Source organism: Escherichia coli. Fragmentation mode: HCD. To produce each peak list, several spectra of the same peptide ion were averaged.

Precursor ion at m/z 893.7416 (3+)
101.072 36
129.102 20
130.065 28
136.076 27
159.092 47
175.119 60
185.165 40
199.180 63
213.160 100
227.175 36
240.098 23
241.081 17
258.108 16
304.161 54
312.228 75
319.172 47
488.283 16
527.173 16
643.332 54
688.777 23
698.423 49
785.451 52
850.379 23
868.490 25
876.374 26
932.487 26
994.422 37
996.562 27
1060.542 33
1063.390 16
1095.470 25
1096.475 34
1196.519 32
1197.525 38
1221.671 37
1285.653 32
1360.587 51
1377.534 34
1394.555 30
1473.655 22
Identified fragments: 175.119: y1 | 304.161: y2 | 488.283: y4 | 698.423: y6 | 785.451: y7 | 932.487: y8 | 1060.542: y9 | 1285.653: y11 | 643.332: y11^2 | 258.108: b2 | 1394.555: b11 | 1096.475: b18^2 | 868.490: y8-CH4SO | 1221.671: y11-CH4SO | 240.098: b2-H2O | 241.081: b2-NH3 | 527.173: b5-H2O | 1063.390: b9-NH3 | 1377.534: b11-NH3 | 688.777: b11-H2O^2 | 101.072: a1 | 136.076: immonium Y | 159.092: immonium W
Sequences that fit:
1. QEDGDYRESWQPQQM(ox)SPLALER, 0.90
Modified residues: oxidation on M15 | Chemical formula: C113H171N33O41S | Explained intensity: 52% | Backbone bonds with an ion: 9 of 21